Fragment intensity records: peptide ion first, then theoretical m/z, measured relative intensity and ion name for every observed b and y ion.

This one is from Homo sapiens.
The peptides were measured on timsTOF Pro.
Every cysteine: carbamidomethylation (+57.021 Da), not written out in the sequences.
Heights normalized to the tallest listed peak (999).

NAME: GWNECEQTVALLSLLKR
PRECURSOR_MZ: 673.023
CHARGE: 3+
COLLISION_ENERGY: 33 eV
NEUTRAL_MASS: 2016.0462
358.151[522] (b3)
487.194[342] (b4)
529.382[683] (y4)
616.414[180] (y5)
647.224[606] (b5)
729.498[425] (y6)
765.937[64] (y13^2+)
830.459[999] (y14^2+)
842.582[393] (y7)
887.480[574] (y15^2+)
913.619[322] (y8)
1012.688[264] (y9)
1113.735[290] (y10)
//

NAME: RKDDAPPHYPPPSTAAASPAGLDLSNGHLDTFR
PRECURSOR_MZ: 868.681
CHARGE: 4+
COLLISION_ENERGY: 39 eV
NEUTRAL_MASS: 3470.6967
390.704[762] (b7^2+)
423.217[417] (y7^2+)
423.235[755] (y3)
459.233[791] (b8^2+)
515.257[560] (b4)
523.754[848] (y9^2+)
540.765[999] (b9^2+)
586.294[683] (b5)
589.291[582] (b10^2+)
651.346[891] (y5)
683.347[654] (b6)
780.384[402] (b14^2+)
780.400[510] (b7)
851.421[604] (b16^2+)
886.939[575] (b17^2+)
917.459[352] (b8)
921.461[395] (y18^2+)
959.469[165] (y8)
1046.501[259] (y9)
1080.522[151] (b9)
1099.553[575] (b22^2+)
1148.072[582] (y23^2+)
1196.598[446] (y24^2+)
//

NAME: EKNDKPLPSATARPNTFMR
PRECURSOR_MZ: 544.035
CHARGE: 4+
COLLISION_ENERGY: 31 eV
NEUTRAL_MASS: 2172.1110
227.118[627] (y3^2+)
258.145[558] (b2)
308.158[403] (b5^2+)
372.188[891] (b3)
453.228[991] (y3)
487.215[542] (b4)
496.758[666] (y8^2+)
547.282[674] (y9^2+)
554.276[77] (y4)
582.801[565] (y10^2+)
615.310[426] (b5)
626.317[604] (y11^2+)
626.830[837] (b12^2+)
674.843[999] (y12^2+)
712.362[287] (b6)
731.385[705] (y13^2+)
765.371[619] (y6)
779.912[852] (y14^2+)
825.446[232] (b7)
843.959[542] (y15^2+)
//

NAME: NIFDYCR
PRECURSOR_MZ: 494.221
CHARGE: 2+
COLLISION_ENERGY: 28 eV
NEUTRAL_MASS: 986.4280
335.150[414] (y2)
375.203[238] (b3)
498.213[999] (y3)
613.240[815] (y4)
873.392[263] (y6)
//

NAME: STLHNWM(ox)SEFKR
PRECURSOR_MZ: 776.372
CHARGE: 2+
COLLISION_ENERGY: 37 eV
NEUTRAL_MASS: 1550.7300
439.230[833] (b4)
553.273[696] (b5)
666.357[908] (y5)
813.392[636] (y6)
999.472[999] (y7)
1113.515[348] (y8)
1250.573[136] (y9)
//

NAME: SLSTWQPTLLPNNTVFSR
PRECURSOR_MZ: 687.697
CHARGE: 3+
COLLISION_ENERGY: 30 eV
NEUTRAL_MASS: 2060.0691
389.203[283] (b4)
409.219[401] (y3)
419.214[456] (y7^2+)
467.741[999] (y8^2+)
508.288[148] (y4)
524.283[350] (y9^2+)
575.282[302] (b5)
609.336[280] (y5)
631.349[250] (y11^2+)
679.875[244] (y12^2+)
703.341[167] (b6)
723.378[154] (y6)
743.904[318] (y13^2+)
837.421[270] (y7)
901.441[273] (b8)
934.474[906] (y8)
987.526[218] (y17^2+)
1014.525[141] (b9)
1047.558[228] (y9)
1127.609[125] (b10)
1160.642[138] (y10)
//